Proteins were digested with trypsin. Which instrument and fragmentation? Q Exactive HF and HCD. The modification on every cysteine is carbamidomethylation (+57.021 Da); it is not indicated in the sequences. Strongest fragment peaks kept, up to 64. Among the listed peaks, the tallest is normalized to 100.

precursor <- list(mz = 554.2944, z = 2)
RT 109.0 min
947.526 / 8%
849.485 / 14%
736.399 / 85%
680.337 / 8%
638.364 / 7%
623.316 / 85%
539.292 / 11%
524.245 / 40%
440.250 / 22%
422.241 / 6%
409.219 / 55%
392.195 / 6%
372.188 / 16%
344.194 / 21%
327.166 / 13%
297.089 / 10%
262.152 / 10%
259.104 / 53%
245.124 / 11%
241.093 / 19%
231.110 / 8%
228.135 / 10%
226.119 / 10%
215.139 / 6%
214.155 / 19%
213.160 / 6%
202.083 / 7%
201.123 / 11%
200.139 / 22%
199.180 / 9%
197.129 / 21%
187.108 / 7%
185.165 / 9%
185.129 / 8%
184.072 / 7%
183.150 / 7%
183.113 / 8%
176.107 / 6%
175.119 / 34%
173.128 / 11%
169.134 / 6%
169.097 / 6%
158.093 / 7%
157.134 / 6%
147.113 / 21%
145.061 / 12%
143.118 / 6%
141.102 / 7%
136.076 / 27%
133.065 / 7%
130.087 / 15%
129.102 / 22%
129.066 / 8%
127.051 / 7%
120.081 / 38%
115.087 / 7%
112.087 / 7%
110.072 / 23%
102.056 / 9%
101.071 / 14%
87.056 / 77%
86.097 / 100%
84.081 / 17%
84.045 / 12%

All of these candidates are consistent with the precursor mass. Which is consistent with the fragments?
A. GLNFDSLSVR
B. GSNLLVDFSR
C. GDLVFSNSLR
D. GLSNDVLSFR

Choice B (GSNLLVDFSR).

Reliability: secure
Explained peaks: L/I immonium 86.097, N immonium 87.056, R-NH3 immonium 112.087, F immonium 120.081, b2-H2O 127.051, b2 145.061, y1-NH3 158.093, y1 175.119, internal SN-H2O 184.072, internal LV-CO 185.165, internal NL-CO 200.139, internal SN 202.083, internal LV 213.160, internal NL 228.135, a3 231.110, b3-H2O 241.093, y2-NH3 245.124, b3 259.104, y2 262.152, a4 344.194, b4 372.188, y3-NH3 392.195, y3 409.219, y4 524.245, y5 623.316, y6 736.399, y7 849.485